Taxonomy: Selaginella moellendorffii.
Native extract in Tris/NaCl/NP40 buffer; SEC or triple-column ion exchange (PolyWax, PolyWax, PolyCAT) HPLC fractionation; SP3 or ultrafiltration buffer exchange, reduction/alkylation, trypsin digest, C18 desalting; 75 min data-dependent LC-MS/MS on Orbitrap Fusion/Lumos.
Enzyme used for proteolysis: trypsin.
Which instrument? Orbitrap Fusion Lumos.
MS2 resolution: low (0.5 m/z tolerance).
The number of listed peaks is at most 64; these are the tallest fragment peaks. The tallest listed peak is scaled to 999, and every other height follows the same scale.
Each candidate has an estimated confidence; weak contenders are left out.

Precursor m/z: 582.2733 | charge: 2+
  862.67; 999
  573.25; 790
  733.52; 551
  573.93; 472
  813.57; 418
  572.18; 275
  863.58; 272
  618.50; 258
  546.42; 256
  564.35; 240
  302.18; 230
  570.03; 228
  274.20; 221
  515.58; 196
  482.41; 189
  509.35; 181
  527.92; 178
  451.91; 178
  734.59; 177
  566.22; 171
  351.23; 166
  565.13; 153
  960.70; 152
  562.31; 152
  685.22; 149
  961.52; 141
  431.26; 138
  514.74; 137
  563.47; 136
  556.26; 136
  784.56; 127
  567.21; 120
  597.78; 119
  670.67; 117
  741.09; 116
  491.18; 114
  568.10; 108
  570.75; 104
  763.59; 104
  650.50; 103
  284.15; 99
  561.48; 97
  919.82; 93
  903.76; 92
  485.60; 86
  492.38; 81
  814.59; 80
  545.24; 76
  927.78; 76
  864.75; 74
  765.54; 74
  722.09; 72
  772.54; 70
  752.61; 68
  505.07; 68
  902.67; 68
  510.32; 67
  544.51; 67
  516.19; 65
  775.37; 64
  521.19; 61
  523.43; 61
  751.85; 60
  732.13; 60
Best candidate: DWEDPAVFGK
Confidence: firm
Elemental formula: C54H74N12O17 | Backbone bonds with an ion: 5 of 9
Interpreted peaks:
m/z 862.67: y8
m/z 573.25: prec-H2O++
m/z 733.52: y7
m/z 813.57: b7
m/z 863.58: y8 iso1
m/z 618.50: y6
m/z 546.42: b4
m/z 302.18: b2
m/z 274.20: a2
m/z 734.59: y7 iso1
m/z 351.23: y3
m/z 960.70: b8
m/z 431.26: b3
m/z 284.15: b2-H2O
m/z 814.59: b7 iso1